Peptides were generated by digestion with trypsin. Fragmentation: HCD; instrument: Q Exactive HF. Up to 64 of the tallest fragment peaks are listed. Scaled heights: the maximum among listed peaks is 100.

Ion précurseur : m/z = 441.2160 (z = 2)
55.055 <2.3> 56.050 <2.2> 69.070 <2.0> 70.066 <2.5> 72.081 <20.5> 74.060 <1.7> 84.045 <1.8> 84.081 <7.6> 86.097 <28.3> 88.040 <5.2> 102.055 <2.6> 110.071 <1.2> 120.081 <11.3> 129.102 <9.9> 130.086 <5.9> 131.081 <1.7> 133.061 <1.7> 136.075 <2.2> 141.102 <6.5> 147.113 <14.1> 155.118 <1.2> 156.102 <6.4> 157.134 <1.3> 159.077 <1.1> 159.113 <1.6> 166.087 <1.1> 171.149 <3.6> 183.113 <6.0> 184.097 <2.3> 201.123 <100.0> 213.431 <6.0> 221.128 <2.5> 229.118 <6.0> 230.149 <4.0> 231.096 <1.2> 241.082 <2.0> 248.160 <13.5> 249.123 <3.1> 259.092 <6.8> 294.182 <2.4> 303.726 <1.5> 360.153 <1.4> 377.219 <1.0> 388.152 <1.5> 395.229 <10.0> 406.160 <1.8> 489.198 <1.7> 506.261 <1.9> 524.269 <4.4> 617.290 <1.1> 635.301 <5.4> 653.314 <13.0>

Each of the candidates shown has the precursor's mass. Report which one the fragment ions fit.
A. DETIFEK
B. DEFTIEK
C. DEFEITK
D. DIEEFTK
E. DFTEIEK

D

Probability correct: 99%
Fragment annotation:
147.113,y1
248.160,y2
395.229,y3
524.269,y4
653.314,y5
229.118,b2
129.102,y1-H2O
130.086,y1-NH3
230.149,y2-H2O
377.219,y3-H2O
506.261,y4-H2O
635.301,y5-H2O
88.040,a1
201.123,a2
221.128,internal FT-CO
231.096,internal EE-CO
241.082,internal EE-H2O
249.123,internal FT
259.092,internal EE
388.152,internal EEF-H2O
406.160,internal EEF
74.060,immonium T
84.045,immonium E-H2O
84.081,immonium K-NH3
86.097,immonium L/I
102.055,immonium E
120.081,immonium F